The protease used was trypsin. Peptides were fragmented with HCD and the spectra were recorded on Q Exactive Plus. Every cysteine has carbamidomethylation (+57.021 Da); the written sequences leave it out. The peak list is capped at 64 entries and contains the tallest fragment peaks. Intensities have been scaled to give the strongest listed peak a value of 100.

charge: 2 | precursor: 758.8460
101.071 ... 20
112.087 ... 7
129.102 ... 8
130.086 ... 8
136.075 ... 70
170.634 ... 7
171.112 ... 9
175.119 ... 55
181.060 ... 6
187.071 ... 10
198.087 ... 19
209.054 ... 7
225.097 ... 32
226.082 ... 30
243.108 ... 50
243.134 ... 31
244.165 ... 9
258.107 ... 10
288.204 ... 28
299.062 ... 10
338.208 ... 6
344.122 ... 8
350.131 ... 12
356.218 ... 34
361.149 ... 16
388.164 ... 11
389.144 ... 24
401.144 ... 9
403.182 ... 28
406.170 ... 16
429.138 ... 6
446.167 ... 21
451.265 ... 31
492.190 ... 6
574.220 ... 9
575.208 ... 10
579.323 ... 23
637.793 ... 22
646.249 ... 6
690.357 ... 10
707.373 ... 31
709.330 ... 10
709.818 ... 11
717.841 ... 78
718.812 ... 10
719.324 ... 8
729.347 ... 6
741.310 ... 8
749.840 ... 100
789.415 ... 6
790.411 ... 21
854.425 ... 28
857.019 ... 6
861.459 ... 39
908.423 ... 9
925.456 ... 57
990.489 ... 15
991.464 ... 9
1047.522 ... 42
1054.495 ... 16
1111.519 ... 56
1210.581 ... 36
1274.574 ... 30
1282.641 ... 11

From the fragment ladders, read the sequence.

The uncharged mass of the precursor at m/z 758.8460 (2+) is 1515.677 Da.

The y ladder begins at 19.018 (water plus a proton) and is read from the C-terminus:
y1 175.119: +156.101 = R
y2 288.204: +113.085 = L/I
y3 451.265: +163.061 = Y
y4 579.323: +128.058 = Q
y5 707.373: +128.050 = Q
y6 854.425: +147.052 = M(+15.99)
y7 925.456: +71.031 = A
y8 1054.495: +129.039 = E
y9 1111.519: +57.024 = G
y10 1274.574: +163.055 = Y
Last y ion to MH+: 242.11 = possibly E + L/I, or N + Q (order not shown)

Take a proton (1.007) as the start and read the b series from the N-terminus:
b2 243.108: +242.101 = possibly N + Q (order not shown)
b3 406.170: +163.062 = Y

Sequence with mass gaps: [gap 242.101]YGEAM[Oxidation]QQYLR. L is written for L/I.

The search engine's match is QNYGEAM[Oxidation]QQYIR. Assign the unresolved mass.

Gap 242.101 -> QN (242.102)
Peptide mass: 1515.678 Da (calculated).

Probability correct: 99%
Interpreted peaks: y1 (175.119), y2 (288.204), y3 (451.265), y4 (579.323), y5 (707.373), y6 (854.425), y7 (925.456), y8 (1054.495), y9 (1111.519), y10 (1274.574), y10 2+ (637.793), b2 (243.108), b3 (406.170), y5-NH3 (690.357), y7-CH4SO (861.459), y7-NH3 (908.423), y9-CH4SO (1047.522), y10-CH4SO (1210.581), b2-H2O (225.097), b2-NH3 (226.082), b3-H2O (388.164), b3-NH3 (389.144), b4-NH3 (446.167), b5-H2O (574.220), b5-NH3 (575.208), b6-NH3 (646.249), a1 (101.071), parent-H2O 2+ (749.840), int GE (187.071), int GEA (258.107), int YGE (350.131), imm(R-NH3) (112.087), imm(Y) (136.075)